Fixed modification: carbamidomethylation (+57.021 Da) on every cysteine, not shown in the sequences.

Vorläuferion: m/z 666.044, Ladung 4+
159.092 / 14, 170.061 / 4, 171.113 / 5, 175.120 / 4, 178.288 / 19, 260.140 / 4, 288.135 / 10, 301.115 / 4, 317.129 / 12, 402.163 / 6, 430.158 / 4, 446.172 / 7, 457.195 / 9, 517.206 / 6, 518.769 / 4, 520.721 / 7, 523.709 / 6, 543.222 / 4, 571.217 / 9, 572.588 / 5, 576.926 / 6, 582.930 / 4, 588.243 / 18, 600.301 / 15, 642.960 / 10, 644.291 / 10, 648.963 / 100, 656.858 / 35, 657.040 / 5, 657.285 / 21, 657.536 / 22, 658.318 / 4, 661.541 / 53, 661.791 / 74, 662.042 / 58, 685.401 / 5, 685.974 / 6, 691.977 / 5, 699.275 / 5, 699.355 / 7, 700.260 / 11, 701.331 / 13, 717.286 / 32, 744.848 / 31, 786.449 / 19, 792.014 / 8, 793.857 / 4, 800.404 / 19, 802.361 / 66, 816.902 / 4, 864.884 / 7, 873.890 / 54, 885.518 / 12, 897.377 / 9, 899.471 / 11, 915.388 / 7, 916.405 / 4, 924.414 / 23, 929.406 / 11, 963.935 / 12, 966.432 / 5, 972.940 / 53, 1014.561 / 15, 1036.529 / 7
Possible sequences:
1) WTDNAEPTE[Methyl]DSSDYHVTTSQHAR [high, 90%]
PTMs: methylation on E9 | Formula: C111H161N33O44 | Calculated monoisotopic mass: 2660.1375 Da | Share of listed intensity explained: 74% | Backbone bonds with an ion: 15 of 22 | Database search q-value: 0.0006 | Species: Escherichia coli | Measured neutral mass: 2660.147 Da | Order not fixed by the main ion series: W1-T2, D3-N4, S12-D13, T18-A22
Peak annotations: 159.092 is imm W | 175.120 is y1 | 260.140 is a2 | 288.135 is b2 | 301.115 is internal DNA | 402.163 is internal TDNA | 430.158 is internal DNAE | 457.195 is internal PTE[Methyl]D | 517.206 is b4 | 518.769 is y9++ | 571.217 is b5-NH3 | 582.930 is y15+++ | 588.243 is b5 | 600.301 is y10++ | 648.963 is y17+++ | 661.541 is prec-H2O++++ | 661.791 is prec-NH3++++ | 662.042 is prec-NH3++++ isotope | 691.977 is y18+++ | 699.275 is b6-H2O | 699.355 is y6 | 700.260 is b6-NH3 | 701.331 is y12++ | 717.286 is b6 | 744.848 is y13++ | 792.014 is y21+++ | 800.404 is y7 | 802.361 is y14++ | 864.884 is y15-H2O++ | 873.890 is y15++ | 897.377 is b8-H2O | 899.471 is y8 | 915.388 is b8 | 924.414 is y16++ | 963.935 is y17-H2O++ | 972.940 is y17++ | 1036.529 is y9

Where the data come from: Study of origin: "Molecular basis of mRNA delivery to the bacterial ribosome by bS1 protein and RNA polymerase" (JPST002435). Sampled organism(s): Escherichia coli. The sample: fraction: peptide SEC fraction 10. Digestion enzyme: trypsin. Acquisition details: instrument Orbitrap Fusion Lumos, fragmentation HCD.